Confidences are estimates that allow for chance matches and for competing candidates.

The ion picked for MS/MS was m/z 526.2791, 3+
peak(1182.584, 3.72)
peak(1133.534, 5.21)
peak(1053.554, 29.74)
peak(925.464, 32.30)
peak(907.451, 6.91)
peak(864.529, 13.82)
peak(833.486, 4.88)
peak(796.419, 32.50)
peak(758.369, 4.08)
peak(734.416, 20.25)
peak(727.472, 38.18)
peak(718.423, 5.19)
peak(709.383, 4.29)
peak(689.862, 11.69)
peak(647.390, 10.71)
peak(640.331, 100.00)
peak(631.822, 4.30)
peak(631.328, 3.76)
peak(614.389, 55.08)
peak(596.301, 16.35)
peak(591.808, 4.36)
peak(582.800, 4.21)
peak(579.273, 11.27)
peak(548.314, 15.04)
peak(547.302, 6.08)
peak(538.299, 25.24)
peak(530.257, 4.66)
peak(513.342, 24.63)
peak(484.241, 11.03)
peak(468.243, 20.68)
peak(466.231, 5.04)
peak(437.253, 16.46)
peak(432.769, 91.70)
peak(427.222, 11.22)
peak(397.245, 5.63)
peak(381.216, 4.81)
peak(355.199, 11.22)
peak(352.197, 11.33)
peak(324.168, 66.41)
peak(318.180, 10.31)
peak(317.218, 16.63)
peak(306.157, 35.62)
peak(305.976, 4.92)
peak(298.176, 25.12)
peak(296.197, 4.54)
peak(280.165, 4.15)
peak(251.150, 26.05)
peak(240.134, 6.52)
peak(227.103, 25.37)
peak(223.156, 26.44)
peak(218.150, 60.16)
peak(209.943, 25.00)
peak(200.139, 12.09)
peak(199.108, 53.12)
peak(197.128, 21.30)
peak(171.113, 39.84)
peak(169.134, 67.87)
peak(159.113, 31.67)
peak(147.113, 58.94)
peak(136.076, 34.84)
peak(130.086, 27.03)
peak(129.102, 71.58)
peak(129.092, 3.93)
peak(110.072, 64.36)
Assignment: TPVPEKESIQSYAK
Confidence in the match: very high
PTMs: none; Molecular formula: C70H113N17O24; Calculated monoisotopic mass: 1575.8144 Da; Share of listed intensity explained: 55%; Bond coverage: 12 of 13; Organism: Clostridioides difficile; Observed mass: 1575.815 Da
Peak labels: y(1)-H2O+ 129.102, y(1)-NH3+ 130.086, Imm-Y 136.076, y(1)+ 147.113, internal PV-CO 169.134, a(2)+ 171.113, internal PV 197.128, b(2)+ 199.108, y(2)-H2O+ 200.139, y(2)+ 218.150, internal PE 227.103, b(3)-H2O+ 280.165, b(3)+ 298.176, b(6)-NH3++ 318.180, y(6)++ 355.199, y(3)+ 381.216, y(11)+++ 427.222, y(4)+ 468.243, internal PEKE 484.241, y(5)-NH3+ 579.273, y(10)-H2O++ 582.800, y(10)++ 591.808, y(5)+ 596.301, y(11)-H2O++ 631.328, y(11)-NH3++ 631.822, y(11)++ 640.331, y(12)++ 689.862, y(6)+ 709.383, y(7)+ 796.419, y(8)-H2O+ 907.451, y(8)+ 925.464, y(9)+ 1053.554, y(10)+ 1182.584

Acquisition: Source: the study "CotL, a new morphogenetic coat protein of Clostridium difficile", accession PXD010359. The analysed material came from Clostridioides difficile 630. The sample: strain: 630; material: spores; extract: total spore proteins, urea 8 M. The digesting enzyme was trypsin. Instrument = Q Exactive HF; fragmentation = HCD.